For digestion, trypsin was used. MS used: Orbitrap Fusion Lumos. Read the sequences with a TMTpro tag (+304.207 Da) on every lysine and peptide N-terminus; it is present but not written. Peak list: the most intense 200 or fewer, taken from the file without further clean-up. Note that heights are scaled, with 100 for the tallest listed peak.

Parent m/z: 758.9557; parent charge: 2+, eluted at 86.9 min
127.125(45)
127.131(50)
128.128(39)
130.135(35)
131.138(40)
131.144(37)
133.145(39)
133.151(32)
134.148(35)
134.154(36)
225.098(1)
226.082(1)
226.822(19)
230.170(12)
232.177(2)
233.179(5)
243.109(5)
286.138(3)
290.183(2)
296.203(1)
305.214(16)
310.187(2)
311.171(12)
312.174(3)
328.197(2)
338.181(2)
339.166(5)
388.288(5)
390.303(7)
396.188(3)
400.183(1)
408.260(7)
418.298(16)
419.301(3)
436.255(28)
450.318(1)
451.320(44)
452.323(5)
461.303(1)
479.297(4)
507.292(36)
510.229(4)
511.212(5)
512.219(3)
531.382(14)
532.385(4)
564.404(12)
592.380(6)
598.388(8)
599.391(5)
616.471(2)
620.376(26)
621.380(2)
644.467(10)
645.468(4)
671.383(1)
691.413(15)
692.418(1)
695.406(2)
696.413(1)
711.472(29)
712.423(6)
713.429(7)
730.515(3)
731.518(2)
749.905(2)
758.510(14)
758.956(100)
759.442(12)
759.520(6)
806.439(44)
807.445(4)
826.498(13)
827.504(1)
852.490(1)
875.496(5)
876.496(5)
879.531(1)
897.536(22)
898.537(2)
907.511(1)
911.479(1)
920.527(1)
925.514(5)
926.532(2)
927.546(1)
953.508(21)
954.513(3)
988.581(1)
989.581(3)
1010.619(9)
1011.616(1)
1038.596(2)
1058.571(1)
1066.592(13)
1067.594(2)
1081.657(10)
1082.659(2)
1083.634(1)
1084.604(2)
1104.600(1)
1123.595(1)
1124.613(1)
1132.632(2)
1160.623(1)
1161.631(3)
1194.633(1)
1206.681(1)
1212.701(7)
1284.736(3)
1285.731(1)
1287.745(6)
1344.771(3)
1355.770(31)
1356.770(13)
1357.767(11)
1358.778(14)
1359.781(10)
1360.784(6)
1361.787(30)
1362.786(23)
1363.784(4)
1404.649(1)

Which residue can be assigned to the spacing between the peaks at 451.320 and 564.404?
That is a gap of 113.084, so it matches leucine or isoleucine (L/I) (residue mass 113.084).

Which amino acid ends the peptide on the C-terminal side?
Lysine, symbol K.

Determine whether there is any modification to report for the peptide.
No, none.

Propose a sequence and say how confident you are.
MAIADFLK 0.99

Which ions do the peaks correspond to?
mz,ion
127.125,tag reporter
127.131,tag reporter
128.128,tag reporter
130.135,tag reporter
131.138,tag reporter
131.144,tag reporter
133.145,tag reporter
133.151,tag reporter
134.148,tag reporter
134.154,tag reporter
305.214,intact tag
408.260,a1+
436.255,b1+
451.320,y1+
452.323,y1+ 13C
479.297,a2+
507.292,b2+
564.404,y2+
592.380,a3+
620.376,b3+
621.380,b3+ 13C
691.413,b4+
692.418,b4+ 13C
711.472,y3+
758.956,prec++
806.439,b5+
807.445,b5+ 13C
826.498,y4+
827.504,y4+ 13C
879.531,y5-H2O+
897.536,y5+
898.537,y5+ 13C
925.514,a6+
953.508,b6+
954.513,b6+ 13C
1010.619,y6+
1011.616,y6+ 13C
1038.596,a7+
1066.592,b7+
1067.594,b7+ 13C
1081.657,y7+
1082.659,y7+ 13C